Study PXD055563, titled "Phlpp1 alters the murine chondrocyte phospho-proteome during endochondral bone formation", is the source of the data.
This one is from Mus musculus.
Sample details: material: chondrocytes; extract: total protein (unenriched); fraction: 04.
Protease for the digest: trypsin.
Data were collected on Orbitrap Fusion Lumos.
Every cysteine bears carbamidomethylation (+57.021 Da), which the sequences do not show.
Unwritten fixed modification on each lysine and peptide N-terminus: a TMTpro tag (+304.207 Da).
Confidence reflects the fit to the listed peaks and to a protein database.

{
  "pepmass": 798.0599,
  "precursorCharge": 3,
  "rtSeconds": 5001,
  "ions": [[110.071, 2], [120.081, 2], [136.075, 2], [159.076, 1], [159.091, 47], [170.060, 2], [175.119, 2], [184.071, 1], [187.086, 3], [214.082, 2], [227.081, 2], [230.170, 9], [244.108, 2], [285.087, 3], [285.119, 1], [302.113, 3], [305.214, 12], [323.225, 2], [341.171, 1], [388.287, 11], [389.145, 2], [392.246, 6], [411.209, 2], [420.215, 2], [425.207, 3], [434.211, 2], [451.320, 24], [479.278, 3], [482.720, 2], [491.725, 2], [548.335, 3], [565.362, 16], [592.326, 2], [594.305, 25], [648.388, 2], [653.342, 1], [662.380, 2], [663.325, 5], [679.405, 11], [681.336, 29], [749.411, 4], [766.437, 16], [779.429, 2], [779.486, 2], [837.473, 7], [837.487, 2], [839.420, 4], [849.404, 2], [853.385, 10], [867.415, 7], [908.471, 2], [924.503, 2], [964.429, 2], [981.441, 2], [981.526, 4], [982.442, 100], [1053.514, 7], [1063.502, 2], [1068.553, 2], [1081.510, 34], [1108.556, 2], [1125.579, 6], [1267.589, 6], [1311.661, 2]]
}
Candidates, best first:
1. SSDSWDVWGSGSASNNK (firm, 99%)
Modified residues: only the fixed ones; Elemental formula: C90[13C]14H156N24[15N]4O36; Calculated mass: 2391.1588 Da; Precursor error: -0.4 ppm; Intensity explained: 83%; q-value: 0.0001; Taxon: Mus musculus; Order not fixed by the main ion series: none
Fragment matches: [(451.320, "y1"), (565.362, "y2"), (679.405, "y3"), (766.437, "y4"), (837.473, "y5"), (924.503, "y6"), (981.526, "y7"), (1068.553, "y8"), (1125.579, "y9"), (1311.661, "y10"), (392.246, "b1"), (479.278, "b2"), (594.305, "b3"), (681.336, "b4"), (867.415, "b5"), (982.442, "b6"), (1081.510, "b7"), (1267.589, "b8"), (548.335, "y2-NH3"), (662.380, "y3-NH3"), (749.411, "y4-NH3"), (1108.556, "y9-NH3"), (663.325, "b4-H2O"), (849.404, "b5-H2O"), (964.429, "b6-H2O"), (1063.502, "b7-H2O"), (653.342, "a4"), (839.420, "a5"), (1053.514, "a7"), (159.076, "int SA"), (244.108, "int WG"), (302.113, "int WD"), (389.145, "int DSW"), (159.091, "imm W"), (305.214, "whole tag")]